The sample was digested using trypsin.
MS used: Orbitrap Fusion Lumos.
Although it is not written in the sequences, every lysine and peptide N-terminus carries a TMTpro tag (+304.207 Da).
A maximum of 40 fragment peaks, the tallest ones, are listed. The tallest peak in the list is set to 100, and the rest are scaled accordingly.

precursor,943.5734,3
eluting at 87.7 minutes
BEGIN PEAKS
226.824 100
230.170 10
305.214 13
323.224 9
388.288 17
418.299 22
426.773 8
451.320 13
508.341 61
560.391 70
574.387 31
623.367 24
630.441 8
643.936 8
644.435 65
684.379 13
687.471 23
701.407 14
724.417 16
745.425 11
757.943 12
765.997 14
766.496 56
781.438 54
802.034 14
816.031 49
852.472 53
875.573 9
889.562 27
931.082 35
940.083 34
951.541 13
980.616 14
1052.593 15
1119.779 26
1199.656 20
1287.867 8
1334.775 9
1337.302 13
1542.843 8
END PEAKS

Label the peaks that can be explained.
451.320 (y1 +K), 508.341 (y2 +G), 418.299 (b1 +L), 574.387 (b3 +GV), 687.471 (b4 +L), 1119.779 (b5 +K), 560.391 (b5++), 1287.867 (b7 +PA), 644.435 (b7++), 766.496 (b9++ +PF), 816.031 (b10++ +V), 889.562 (b11++ +F), 940.083 (b12++ +T), 931.082 (b12-H2O++), 980.616 (b13-H2O++), 305.214 (cleaved tag)

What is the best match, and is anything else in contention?
LGVLKPAPFVFTVAGTNGK (confidence 90%)

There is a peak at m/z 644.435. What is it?
m/z 644.435, ion b7++, the first 7 residues (LGVLKPA), charge 2+.

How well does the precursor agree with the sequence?
With a calculated m/z of 943.5788, the error comes to -5.7 ppm.